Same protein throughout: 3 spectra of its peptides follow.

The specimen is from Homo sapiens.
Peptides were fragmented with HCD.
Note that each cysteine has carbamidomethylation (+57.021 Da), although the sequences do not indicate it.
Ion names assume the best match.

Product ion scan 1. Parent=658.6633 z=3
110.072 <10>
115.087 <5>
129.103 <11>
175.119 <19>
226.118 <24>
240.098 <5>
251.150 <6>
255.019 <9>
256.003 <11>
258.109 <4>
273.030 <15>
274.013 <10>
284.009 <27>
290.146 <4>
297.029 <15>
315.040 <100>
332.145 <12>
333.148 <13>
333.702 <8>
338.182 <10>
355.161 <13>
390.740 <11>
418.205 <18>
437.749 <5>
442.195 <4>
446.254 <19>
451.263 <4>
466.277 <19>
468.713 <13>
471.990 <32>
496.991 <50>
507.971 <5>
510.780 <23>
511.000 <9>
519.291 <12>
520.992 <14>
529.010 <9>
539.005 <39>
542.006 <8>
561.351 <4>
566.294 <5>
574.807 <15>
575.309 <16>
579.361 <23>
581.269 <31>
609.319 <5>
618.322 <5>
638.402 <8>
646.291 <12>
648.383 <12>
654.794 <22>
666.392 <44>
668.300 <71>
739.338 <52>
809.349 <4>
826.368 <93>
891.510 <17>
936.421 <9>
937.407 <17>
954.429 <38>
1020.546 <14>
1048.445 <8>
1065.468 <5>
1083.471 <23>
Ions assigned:
| m/z | ion |
|---|---|
| 110.072 | immonium H |
| 175.119 | y1 |
| 226.118 | PQ internal |
| 240.098 | QE-H2O internal |
| 251.150 | LH internal |
| 258.109 | QE internal |
| 290.146 | y2 |
| 333.702 | b6(2+) |
| 338.182 | SLH internal |
| 355.161 | PQE internal |
| 418.205 | y3 |
| 442.195 | SPQE internal |
| 446.254 | b8(2+) |
| 451.263 | SLHL internal |
| 466.277 | b4 |
| 468.713 | y8-H2O(2+) |
| 510.780 | b9(2+) |
| 561.351 | b5-H2O |
| 566.294 | b10-NH3(2+) |
| 574.807 | b10(2+) |
| 575.309 | b10(2+)+i |
| 579.361 | b5 |
| 581.269 | y4 |
| 609.319 | b11-H2O(2+) |
| 618.322 | b11(2+) |
| 638.402 | a6 |
| 648.383 | b6-H2O |
| 654.794 | y11(2+) |
| 666.392 | b6 |
| 668.300 | y5 |
| 739.338 | y6 |
| 809.349 | y7-NH3 |
| 826.368 | y7 |
| 891.510 | b8 |
| 936.421 | y8-H2O |
| 937.407 | y8-NH3 |
| 954.429 | y8 |
| 1020.546 | b9 |
| 1065.468 | y9-H2O |
| 1083.471 | y9 |
Peptide candidates:
1) KSLHLSPQEQSASYQDR, 99%

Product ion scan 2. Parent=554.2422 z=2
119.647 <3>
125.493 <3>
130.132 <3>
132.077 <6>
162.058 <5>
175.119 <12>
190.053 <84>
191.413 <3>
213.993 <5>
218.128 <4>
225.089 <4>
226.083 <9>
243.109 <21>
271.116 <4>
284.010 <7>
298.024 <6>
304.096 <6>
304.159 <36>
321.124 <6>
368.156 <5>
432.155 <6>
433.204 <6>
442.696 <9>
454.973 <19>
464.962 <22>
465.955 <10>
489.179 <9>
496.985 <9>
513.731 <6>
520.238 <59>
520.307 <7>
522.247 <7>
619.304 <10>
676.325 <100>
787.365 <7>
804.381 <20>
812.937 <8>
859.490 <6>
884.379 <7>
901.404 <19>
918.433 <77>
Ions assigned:
| m/z | ion |
|---|---|
| 162.058 | a1 |
| 175.119 | y1 |
| 190.053 | b1 |
| 243.109 | NQ internal |
| 304.096 | b2 |
| 304.159 | y2 |
| 368.156 | b3-CH4SO |
| 432.155 | b3 |
| 433.204 | y3 |
| 489.179 | b4 |
| 520.238 | y4 |
| 619.304 | y5 |
| 676.325 | y6 |
| 787.365 | y7-NH3 |
| 804.381 | y7 |
| 901.404 | y8-NH3 |
| 918.433 | y8 |
Peptide candidates:
1) [Acetyl]-M[Oxidation]NQGVSEER, 99%

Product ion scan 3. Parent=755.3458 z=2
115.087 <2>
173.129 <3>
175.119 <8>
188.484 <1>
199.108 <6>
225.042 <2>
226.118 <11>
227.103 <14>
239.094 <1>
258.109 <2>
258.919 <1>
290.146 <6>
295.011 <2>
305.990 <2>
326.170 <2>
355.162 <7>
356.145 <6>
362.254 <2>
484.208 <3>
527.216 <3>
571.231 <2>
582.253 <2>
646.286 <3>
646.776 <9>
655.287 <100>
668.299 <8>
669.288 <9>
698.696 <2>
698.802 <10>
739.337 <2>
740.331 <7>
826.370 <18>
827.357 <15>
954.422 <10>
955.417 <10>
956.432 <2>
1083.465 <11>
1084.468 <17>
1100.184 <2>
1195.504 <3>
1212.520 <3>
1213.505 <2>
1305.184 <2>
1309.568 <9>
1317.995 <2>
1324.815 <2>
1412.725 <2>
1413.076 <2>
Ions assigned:
| m/z | ion |
|---|---|
| 173.129 | a2 |
| 175.119 | y1 |
| 226.118 | PQ internal |
| 258.109 | QE internal |
| 290.146 | y2 |
| 355.162 | PQE internal |
| 582.253 | y4 |
| 646.286 | y11-H2O(2+) |
| 646.776 | y11-NH3(2+) |
| 655.287 | y11(2+) |
| 669.288 | y5 |
| 698.802 | y12(2+) |
| 740.331 | y6 |
| 827.357 | y7 |
| 955.417 | y8 |
| 1084.468 | y9 |
| 1195.504 | y10-NH3 |
| 1212.520 | y10 |
| 1309.568 | y11 |
Peptide candidates:
1) LSPQEQSASYQ[Deamidated]DR, 95%

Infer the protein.
Kinetochore-associated protein DSN1 homolog (DSN1, Q9H410).

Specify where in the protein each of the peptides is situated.
MNQGVSEER (44-52), KSLHLSPQEQSASYQDR (76-92), LSPQEQSASYQDR (80-92).

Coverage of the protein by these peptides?
26 of 356 residues; coverage 7%.